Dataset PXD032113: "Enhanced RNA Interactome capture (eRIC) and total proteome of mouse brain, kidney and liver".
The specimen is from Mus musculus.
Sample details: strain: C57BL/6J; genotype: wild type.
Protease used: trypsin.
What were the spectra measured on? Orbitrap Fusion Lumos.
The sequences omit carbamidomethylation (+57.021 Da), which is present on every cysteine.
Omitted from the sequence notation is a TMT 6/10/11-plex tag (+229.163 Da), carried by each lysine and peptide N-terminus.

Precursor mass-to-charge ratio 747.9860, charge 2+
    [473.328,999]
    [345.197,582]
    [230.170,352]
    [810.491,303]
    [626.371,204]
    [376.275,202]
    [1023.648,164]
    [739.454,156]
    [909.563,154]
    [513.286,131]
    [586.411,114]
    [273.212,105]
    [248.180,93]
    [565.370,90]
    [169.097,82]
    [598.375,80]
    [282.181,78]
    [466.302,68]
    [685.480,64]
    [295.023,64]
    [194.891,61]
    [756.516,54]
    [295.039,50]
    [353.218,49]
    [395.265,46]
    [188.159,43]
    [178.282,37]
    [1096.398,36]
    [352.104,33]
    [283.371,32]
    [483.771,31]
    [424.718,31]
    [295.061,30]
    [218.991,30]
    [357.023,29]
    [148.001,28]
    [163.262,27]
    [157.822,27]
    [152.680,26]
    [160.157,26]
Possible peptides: {"DPALLAVIPK": 0.99}
Molecular formula: C65[13C]8H125N13[15N]2O17; Theoretical neutral mass: 1493.9587 Da; Matched intensity: 78%; Cleavages seen: 8 of 9; Taxon: Mus musculus; Stretches of unproven order: P2-A3
Peak identities: 169.097 [int PA]; 230.170 [whole tag]; 282.181 [int PAL]; 345.197 [b(1)]; 376.275 [y(1)]; 395.265 [int PALL]; 466.302 [int PALLA]; 473.328 [y(2)]; 513.286 [b(3)]; 565.370 [int PALLAV]; 586.411 [y(3)]; 598.375 [a(4)]; 626.371 [b(4)]; 685.480 [y(4)]; 739.454 [b(5)]; 756.516 [y(5)]; 810.491 [b(6)]; 909.563 [b(7)]